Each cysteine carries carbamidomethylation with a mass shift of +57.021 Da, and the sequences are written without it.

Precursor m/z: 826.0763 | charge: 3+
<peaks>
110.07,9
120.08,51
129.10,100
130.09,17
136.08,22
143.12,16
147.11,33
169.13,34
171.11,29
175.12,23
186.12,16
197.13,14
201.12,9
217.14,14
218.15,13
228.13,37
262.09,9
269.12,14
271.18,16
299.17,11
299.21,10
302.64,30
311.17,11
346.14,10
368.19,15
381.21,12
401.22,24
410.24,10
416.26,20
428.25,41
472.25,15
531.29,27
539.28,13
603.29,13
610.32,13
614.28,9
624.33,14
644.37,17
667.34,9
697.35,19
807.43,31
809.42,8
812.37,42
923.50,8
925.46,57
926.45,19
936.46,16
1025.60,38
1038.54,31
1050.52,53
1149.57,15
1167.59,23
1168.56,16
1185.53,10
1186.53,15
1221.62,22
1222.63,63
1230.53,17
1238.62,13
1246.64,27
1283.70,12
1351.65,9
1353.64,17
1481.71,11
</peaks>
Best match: FKDGYM[Oxidation]ISSGQPVNEYIDAAVR (very likely)
Elemental formula: C109H166N28O36S; Calculated mass: 2475.1740 Da; Mass error: +13.3 ppm; Share of listed intensity explained: 24%; Organism: Brachypodium distachyon; Precursor neutral mass: 2475.207 Da
Peak labels:
* 120.08 = Imm-F
* 136.08 = Imm-Y
* 175.12 = y1
* 311.17 = int(PVN)
* 416.26 = y4
* 531.29 = y5
* 644.37 = y6
* 807.43 = y7
* 936.46 = y8
* 1050.52 = y9
* 1149.57 = y10
* 1230.53 = b11
* 1246.64 = y11

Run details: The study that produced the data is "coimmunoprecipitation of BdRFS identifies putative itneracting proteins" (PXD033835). The sample comes from Brachypodium distachyon. Recorded for this sample: material: leaf; health: healthy; extract: co-immunoprecipitation eluate, in-gel trypsin digest. Digested with trypsin. Spectra were acquired by HCD fragmentation; the instrument was Q Exactive HF.